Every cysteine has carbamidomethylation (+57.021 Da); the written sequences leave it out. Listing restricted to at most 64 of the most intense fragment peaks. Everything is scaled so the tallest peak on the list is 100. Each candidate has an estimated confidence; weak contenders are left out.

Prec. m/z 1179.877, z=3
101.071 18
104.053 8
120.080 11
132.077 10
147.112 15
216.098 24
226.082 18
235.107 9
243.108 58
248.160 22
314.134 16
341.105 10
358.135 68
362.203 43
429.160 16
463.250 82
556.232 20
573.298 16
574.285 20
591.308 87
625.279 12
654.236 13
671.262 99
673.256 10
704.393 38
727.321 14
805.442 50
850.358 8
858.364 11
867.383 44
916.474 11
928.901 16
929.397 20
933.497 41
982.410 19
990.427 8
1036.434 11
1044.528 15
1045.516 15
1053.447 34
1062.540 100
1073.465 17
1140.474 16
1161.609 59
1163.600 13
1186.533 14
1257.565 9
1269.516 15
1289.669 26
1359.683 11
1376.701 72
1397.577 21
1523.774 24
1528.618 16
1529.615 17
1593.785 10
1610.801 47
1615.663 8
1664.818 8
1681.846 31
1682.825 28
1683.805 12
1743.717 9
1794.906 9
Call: NQDPTDPVDASEQMSQLASFSQVEQTIQTNTK, 0.99
Chemical formula: C146H233N41O59S | Matched intensity: 88% | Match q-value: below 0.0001
Fragment ions:
101.071: immonium Q
104.053: immonium M
120.080: immonium F
147.112: y1
216.098: int. SQ
226.082: b2-NH3
235.107: int. SF
243.108: b2
248.160: y2
314.134: int. DPT
341.105: b3-NH3
358.135: b3
362.203: y3
429.160: int. DPTD
463.250: y4
556.232: b5
573.298: y5-H2O
574.285: y5-NH3
591.308: y5
625.279: int. PTDPVD
654.236: b6-NH3
671.262: b6
704.393: y6
805.442: y7
850.358: b8-NH3
867.383: b8
916.474: y8-NH3
933.497: y8
982.410: b9
1044.528: y9-H2O
1045.516: y9-NH3
1053.447: b10
1062.540: y9
1140.474: b11
1161.609: y10
1269.516: b12
1289.669: y11
1359.683: y12-NH3
1376.701: y12
1397.577: b13
1523.774: y13
1528.618: b14
1529.615: b14 13C
1593.785: y14-NH3
1610.801: y14
1615.663: b15
1664.818: y15-NH3
1681.846: y15
1743.717: b16
1794.906: y16

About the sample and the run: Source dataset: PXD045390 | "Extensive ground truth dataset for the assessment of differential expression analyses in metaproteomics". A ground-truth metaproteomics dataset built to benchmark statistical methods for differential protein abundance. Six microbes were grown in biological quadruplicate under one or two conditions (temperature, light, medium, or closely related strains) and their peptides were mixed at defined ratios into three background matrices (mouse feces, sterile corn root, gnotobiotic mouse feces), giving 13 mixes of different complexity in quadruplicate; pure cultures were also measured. Digested with trypsin. Run on Orbitrap Exploris 480, fragmented with HCD.